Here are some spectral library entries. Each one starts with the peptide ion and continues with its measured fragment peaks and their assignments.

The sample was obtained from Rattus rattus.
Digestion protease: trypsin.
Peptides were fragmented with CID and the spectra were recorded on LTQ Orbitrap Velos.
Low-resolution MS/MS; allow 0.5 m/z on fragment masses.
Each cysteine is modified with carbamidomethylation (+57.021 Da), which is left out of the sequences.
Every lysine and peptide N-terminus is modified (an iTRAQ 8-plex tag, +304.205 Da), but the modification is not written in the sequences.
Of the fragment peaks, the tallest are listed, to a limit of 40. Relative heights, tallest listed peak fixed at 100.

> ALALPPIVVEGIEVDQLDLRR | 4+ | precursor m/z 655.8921
x:222.70 | y:3 | id:y3²⁺
x:280.80 | y:4
x:337.23 | y:7
x:376.33 | y:4 | id:b1
x:385.86 | y:3
x:392.11 | y:4
x:400.74 | y:6 | id:y6²⁺
x:451.37 | y:3
x:489.36 | y:14 | id:b2
x:490.51 | y:5 | id:b2 M+1
x:506.36 | y:3
x:507.84 | y:6 | id:y8²⁺
x:548.03 | y:4
x:559.29 | y:4 | id:y4
x:560.36 | y:67 | id:b3
x:561.37 | y:14 | id:b3 M+1
x:603.03 | y:5
x:617.93 | y:9 | id:y16³⁺
x:628.54 | y:4
x:672.66 | y:9
x:673.48 | y:100 | id:b4
x:674.47 | y:32 | id:b4 M+1
x:675.46 | y:4
x:688.17 | y:10
x:713.21 | y:6
x:721.86 | y:8 | id:y12²⁺
x:722.60 | y:6
x:771.68 | y:19 | id:y13²⁺
x:772.57 | y:4
x:800.63 | y:6 | id:y6
x:803.41 | y:3
x:821.25 | y:32 | id:y14²⁺
x:822.16 | y:7
x:841.44 | y:4
x:877.74 | y:10 | id:y15²⁺
x:878.64 | y:4
x:926.38 | y:44 | id:y16²⁺
x:927.12 | y:14
x:974.89 | y:98 | id:y17²⁺ or b16²⁺
x:975.65 | y:36
Certainty: highly likely, 90%

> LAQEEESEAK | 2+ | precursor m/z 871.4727
x:305.30 | y:9
x:390.34 | y:8 | id:a1
x:418.33 | y:42 | id:b1
x:451.34 | y:21 | id:y1
x:489.24 | y:31 | id:b2
x:522.38 | y:21 | id:y2
x:617.43 | y:22 | id:b3
x:618.58 | y:7 | id:b3 M+1
x:738.51 | y:17 | id:y4
x:746.45 | y:22 | id:b4
x:822.01 | y:8
x:830.52 | y:7
x:839.15 | y:14
x:875.68 | y:15
x:996.54 | y:19 | id:y6
x:997.59 | y:8 | id:y6 M+1
x:1004.67 | y:30 | id:b6
x:1005.71 | y:11 | id:b6 M+1
x:1053.65 | y:8
x:1091.65 | y:11 | id:b7
x:1125.65 | y:18 | id:y7
x:1126.60 | y:8 | id:y7 M+1
x:1202.63 | y:16 | id:b8-H2O
x:1220.64 | y:22 | id:b8
x:1221.61 | y:12 | id:b8 M+1
x:1236.65 | y:18 | id:y8-NH3
x:1253.63 | y:15 | id:y8
x:1291.61 | y:22 | id:b9
x:1292.69 | y:10 | id:b9 M+1
x:1324.68 | y:42 | id:y9
x:1325.64 | y:20 | id:y9 M+1
x:1419.68 | y:9
x:1436.82 | y:8
x:1437.73 | y:100
x:1438.72 | y:57
x:1520.85 | y:8
x:1521.76 | y:10
x:1522.67 | y:10
x:1523.71 | y:40
x:1524.78 | y:15
Certainty: almost certain, 99%

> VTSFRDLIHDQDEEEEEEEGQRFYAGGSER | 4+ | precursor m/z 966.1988
x:305.34 | y:42
x:342.37 | y:34
x:370.20 | y:34
x:376.52 | y:31
x:404.35 | y:97 | id:b1
x:505.33 | y:35 | id:y5
x:576.39 | y:32 | id:y6
x:739.54 | y:60 | id:b4 or y7
x:740.56 | y:48
x:741.51 | y:52
x:745.17 | y:46 | id:b10²⁺
x:872.77 | y:29 | id:y15²⁺
x:886.59 | y:91 | id:y8
x:1001.66 | y:35 | id:y17²⁺
x:1010.73 | y:77 | id:b6
x:1011.67 | y:38 | id:b6 M+1
x:1025.61 | y:45
x:1053.66 | y:38
x:1057.05 | y:31
x:1066.41 | y:90 | id:y18²⁺
x:1085.56 | y:34
x:1114.39 | y:29
x:1124.76 | y:56 | id:b16²⁺
x:1155.07 | y:30
x:1178.82 | y:61
x:1179.66 | y:74
x:1184.78 | y:44
x:1187.00 | y:72
x:1188.80 | y:45
x:1208.87 | y:37
x:1209.86 | y:34
x:1228.97 | y:29
x:1236.85 | y:100 | id:b8
x:1237.81 | y:74 | id:b8 M+1
x:1238.86 | y:34
x:1254.02 | y:51 | id:b18²⁺
x:1314.17 | y:29
x:1342.79 | y:37
x:1426.94 | y:41 | id:y24²⁺
x:1427.88 | y:58
Certainty: almost certain, 99%